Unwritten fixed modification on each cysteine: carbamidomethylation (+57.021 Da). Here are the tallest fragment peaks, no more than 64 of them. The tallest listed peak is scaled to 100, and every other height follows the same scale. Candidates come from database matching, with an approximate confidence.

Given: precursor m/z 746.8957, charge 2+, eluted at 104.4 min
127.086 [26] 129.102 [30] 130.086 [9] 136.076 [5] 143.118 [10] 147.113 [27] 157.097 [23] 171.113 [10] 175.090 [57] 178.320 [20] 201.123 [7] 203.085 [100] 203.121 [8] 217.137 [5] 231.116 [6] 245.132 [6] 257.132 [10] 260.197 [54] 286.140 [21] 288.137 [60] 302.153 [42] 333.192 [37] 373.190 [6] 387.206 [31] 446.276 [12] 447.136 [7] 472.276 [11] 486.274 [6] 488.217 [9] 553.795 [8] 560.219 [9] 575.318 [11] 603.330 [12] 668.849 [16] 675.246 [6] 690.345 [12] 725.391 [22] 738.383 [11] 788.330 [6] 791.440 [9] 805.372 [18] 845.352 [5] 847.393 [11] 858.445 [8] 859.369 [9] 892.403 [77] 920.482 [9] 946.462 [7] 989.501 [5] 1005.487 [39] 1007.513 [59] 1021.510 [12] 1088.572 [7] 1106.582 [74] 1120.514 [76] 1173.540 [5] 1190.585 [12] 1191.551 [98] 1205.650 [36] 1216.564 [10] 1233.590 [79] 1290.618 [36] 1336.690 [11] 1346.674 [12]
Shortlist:
  [Carbamyl]-LMVVSERYPDLK	medium, 80%
Neutral mass: 1491.777 Da
Peaks accounted for: 129.102 a1, 130.086 y1-NH3, 136.076 Y immonium, 147.113 y1, 157.097 b1, 203.121 internal MV-CO, 231.116 internal MV, 260.197 y2, 288.137 b2, 387.206 b3, 472.276 y4, 486.274 b4, 553.795 y9^2+, 603.330 y10^2+, 668.849 y11^2+, 738.383 precursor-NH3^2+, 791.440 y6, 858.445 b7, 920.482 y7, 989.501 y8-H2O, 1007.513 y8, 1021.510 b8, 1088.572 y9-H2O, 1106.582 y9, 1205.650 y10, 1216.564 b10-NH3, 1233.590 b10, 1336.690 y11, 1346.674 b11

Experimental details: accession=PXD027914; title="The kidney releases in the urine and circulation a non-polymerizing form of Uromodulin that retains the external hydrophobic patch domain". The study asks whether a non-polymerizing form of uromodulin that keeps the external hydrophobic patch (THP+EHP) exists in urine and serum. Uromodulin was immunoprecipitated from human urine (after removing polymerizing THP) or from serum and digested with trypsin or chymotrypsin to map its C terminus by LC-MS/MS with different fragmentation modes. Cleavage enzyme: trypsin. Peptides were fragmented with HCD.